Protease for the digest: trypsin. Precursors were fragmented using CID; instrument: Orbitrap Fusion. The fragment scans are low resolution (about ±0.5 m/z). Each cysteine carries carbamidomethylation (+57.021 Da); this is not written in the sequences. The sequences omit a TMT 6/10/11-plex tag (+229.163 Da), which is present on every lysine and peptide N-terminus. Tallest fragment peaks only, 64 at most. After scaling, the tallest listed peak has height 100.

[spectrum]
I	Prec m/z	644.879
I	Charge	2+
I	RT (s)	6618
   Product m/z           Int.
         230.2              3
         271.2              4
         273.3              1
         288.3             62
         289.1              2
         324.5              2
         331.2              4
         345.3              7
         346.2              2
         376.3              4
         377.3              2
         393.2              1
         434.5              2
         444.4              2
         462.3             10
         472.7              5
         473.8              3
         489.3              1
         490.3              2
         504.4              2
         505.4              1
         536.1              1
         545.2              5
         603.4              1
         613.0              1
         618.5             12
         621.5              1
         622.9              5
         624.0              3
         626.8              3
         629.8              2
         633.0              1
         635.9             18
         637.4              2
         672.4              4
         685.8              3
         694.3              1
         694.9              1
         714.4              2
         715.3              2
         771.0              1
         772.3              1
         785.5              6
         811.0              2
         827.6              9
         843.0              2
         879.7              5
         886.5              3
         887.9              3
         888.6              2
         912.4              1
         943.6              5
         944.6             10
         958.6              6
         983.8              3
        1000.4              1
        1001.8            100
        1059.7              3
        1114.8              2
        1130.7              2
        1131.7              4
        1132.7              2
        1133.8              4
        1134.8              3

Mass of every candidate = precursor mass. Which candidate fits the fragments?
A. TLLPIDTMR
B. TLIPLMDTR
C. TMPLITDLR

Pick C, TMPLITDLR. Compare the matched b and y ions: 5 for A, 4 for B and 11 for C.

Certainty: 0.99
Assignments:
- 1001.8: b7
- 288.3: y2
- 635.9: prec-H2O++
- 462.3: b2
- 827.6: y7
- 785.5: b5
- 958.6: y8
- 331.2: b1
- 271.2: y2-NH3
- 672.4: b4
- 886.5: b6
- 1114.8: b8